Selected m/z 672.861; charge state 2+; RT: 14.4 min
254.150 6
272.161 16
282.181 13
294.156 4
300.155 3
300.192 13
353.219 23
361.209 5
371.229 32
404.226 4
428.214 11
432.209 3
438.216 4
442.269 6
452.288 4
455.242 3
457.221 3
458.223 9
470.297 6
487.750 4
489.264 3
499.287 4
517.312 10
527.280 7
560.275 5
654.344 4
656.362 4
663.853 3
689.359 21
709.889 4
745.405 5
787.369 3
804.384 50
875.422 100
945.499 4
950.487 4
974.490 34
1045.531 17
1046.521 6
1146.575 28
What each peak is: 254.15 = VTA-H2O internal, 272.16 = VTA internal, 282.18 = b3-H2O, 300.19 = b3, 353.22 = b4-H2O, 371.23 = b4, 404.23 = y3, 438.22 = y8(2+), 452.29 = b5-H2O, 458.22 = DLTQ internal, 470.30 = b5, 487.75 = y9(2+), 517.31 = y4, 656.36 = b7, 663.85 = precursor-H2O(2+), 689.36 = y6, 804.38 = y7, 875.42 = y8, 974.49 = y9, 1045.53 = y10, 1146.58 = y11
Sequence: VVTAVAN(deam)GDLTQR (99%)
Intensity explained: 82%; Neutral mass: 1343.707 Da

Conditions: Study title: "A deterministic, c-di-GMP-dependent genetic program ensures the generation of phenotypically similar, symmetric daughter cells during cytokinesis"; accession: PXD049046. The sample comes from Myxococcus xanthus. Sample details: material: cells; treatment: biotin 100 µM and cephalexin 35 µg/ml; time: 4 h; medium: 1% CTT liquid medium; extract: streptavidin enrichment of biotinylated proteins, on-bead tryptic digest. Enzyme used for proteolysis: trypsin. The measurements used Orbitrap Exploris 480 as the mass spectrometer and HCD for fragmentation.